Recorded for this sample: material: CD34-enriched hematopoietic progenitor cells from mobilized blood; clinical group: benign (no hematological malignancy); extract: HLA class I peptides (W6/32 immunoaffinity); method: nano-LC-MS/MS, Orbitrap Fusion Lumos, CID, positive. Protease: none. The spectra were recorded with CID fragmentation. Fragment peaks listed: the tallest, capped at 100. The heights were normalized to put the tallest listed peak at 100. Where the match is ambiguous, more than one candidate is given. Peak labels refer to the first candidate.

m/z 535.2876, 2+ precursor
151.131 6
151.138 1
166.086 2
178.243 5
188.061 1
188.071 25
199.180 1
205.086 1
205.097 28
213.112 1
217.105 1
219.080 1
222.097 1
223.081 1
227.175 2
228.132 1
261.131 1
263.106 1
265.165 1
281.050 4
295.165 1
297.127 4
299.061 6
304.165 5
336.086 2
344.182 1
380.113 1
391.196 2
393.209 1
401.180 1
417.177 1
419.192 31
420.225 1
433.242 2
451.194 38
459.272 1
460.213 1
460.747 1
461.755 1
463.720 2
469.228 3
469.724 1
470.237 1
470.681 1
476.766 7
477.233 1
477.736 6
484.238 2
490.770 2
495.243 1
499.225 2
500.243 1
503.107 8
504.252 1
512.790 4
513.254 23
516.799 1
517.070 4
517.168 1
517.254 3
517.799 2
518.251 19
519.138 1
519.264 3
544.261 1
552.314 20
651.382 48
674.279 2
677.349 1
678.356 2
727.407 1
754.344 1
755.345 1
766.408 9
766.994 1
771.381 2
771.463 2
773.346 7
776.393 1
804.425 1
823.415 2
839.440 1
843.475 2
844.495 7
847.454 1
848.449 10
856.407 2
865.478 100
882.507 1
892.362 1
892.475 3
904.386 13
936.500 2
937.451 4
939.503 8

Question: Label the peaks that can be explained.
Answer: 205.10 y1 +W, 304.17 y2 +V, 419.19 y3 +D, 552.31 b5, 651.38 b6 +V, 766.41 b7 +D, 865.48 b8 +V, 401.18 y3-H2O, 848.45 b8-NH3, 228.13 int. NI

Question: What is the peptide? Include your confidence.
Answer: LPNNIVDVW
Reliability: confident

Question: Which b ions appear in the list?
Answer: b5, b6, b7 and b8.

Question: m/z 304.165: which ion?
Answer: m/z 304.165 corresponds to y2, i.e. the last 2 residues (VW), charge 1+.

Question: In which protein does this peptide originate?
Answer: Tyrosyl-DNA phosphodiesterase 2 (TDP2, O95551), residues 276 to 284.

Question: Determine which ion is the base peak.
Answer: The ion at m/z 865.478 is b8, corresponding to the first 8 residues (LPNNIVDV), charge 1+.